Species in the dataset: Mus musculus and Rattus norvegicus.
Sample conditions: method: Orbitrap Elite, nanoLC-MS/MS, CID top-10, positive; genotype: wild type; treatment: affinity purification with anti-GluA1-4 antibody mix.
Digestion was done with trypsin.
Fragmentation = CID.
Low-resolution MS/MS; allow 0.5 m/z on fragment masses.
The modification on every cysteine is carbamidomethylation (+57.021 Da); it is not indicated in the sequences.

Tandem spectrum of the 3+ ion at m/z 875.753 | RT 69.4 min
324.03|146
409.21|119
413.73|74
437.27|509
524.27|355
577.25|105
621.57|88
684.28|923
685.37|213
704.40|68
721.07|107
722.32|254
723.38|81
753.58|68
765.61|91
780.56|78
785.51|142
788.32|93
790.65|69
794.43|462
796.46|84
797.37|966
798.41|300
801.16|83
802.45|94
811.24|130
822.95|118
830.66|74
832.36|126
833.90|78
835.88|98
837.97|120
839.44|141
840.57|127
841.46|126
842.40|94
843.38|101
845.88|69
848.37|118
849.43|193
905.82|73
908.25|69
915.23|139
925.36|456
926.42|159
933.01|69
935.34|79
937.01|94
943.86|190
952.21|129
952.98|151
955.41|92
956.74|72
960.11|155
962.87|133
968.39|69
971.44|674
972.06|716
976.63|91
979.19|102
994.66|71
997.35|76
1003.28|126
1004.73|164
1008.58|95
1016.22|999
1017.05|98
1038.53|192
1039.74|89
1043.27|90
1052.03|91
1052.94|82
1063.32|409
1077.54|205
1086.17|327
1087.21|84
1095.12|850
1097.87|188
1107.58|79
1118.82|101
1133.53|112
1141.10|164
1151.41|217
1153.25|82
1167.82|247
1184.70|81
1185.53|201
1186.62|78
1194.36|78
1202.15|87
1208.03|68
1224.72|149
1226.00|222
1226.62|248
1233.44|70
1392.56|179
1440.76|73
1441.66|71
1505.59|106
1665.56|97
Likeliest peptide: IPLIPSTPEEM[Oxidation]SEM[Oxidation]LQLCSYVR
Confidence: firm, 99%
PTMs: oxidation on M11 and oxidation on M14
Molecular formula: C113H185N27O38S3
Monoisotopic mass: 2624.2536 Da
Backbone bonds with an ion: 13 of 21
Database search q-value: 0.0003
Neutral mass: 2624.237 Da
Stretches of unproven order: I1-P2, I4-T7, P8-E9, S12-E13, S19-V21
Marked peaks:
y(4)	524.27
y(5)	684.28
y(6)	797.37
y(7)	925.36
y(8)	1038.53
y(9)	1185.53
y(13)²⁺	839.44
y(19)²⁺	1151.41
y(20)²⁺	1208.03
b(7)	722.32
b(10)	1077.54
b(11)	1224.72
b(13)	1440.76
b(13)²⁺	721.07
b(14)²⁺	794.43
b(16)²⁺	915.23
b(17)²⁺	971.44
b(21)²⁺	1226.00
b(7)-H2O	704.40
b(14)-H2O²⁺	785.51
b(16)-H2O²⁺	905.82
b(4) or y(3)	437.27
b(19)-H2O²⁺ or y(18)-H2O²⁺	1086.17
y(18)²⁺ or b(19)²⁺	1095.12
y(5) isotope	685.37
b(7) isotope	723.38
y(6) isotope	798.41
y(7) isotope	926.42
y(9) isotope	1186.62
b(13) isotope	1441.66